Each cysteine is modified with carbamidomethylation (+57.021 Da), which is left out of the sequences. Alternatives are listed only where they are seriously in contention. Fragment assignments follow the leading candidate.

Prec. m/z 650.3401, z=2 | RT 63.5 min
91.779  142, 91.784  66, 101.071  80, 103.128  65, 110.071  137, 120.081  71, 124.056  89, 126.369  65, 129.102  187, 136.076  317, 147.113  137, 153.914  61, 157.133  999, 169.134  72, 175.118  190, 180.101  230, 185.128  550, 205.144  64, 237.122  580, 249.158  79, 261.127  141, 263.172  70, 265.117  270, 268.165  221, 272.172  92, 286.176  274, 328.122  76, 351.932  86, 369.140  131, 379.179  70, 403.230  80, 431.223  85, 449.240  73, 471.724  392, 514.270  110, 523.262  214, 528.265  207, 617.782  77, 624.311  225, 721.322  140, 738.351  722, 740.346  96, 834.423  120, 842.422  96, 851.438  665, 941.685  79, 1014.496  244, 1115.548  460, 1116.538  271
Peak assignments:
* 101.07 = Q immonium
* 136.08 = Y immonium
* 157.13 = a2+
* 175.12 = y1+
* 185.13 = b2+
* 237.12 = int(TY-CO)
* 265.12 = int(TY)
* 268.17 = b3-H2O+
* 286.18 = b3+
* 431.22 = b4-H2O+
* 449.24 = b4+
* 523.26 = y4+
* 624.31 = y5+
* 721.32 = y6-NH3+
* 738.35 = y6+
* 851.44 = y7+
* 1014.50 = y8+
* 1115.55 = y9+
Top hit: AITYLNTGYQR
Estimated probability: 0.99
Alternatives: n/a
Chemical formula: C58H90N16O18; Calculated mass: 1298.6619 Da; Mass error: +2.9 ppm; Bond coverage: 7 of 10; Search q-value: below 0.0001; Protein: Alpha-2-macroglobulin-P (A2m, Q6GQT1); Residues: 1004-1014

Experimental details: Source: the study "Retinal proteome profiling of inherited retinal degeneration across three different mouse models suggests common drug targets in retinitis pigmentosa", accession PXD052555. The sample analysed here came from Mus musculus. The sample: material: retina; genotype: Pde6b rd10 homozygous; health: retinitis pigmentosa model; time: postnatal day 38; setting: dark rearing to postnatal day 28, then cyclic light rearing for 9 days; sex: male. Proteins were proteolysed with trypsin. The peptide ions were fragmented by HCD; the mass spectrometer was Q Exactive.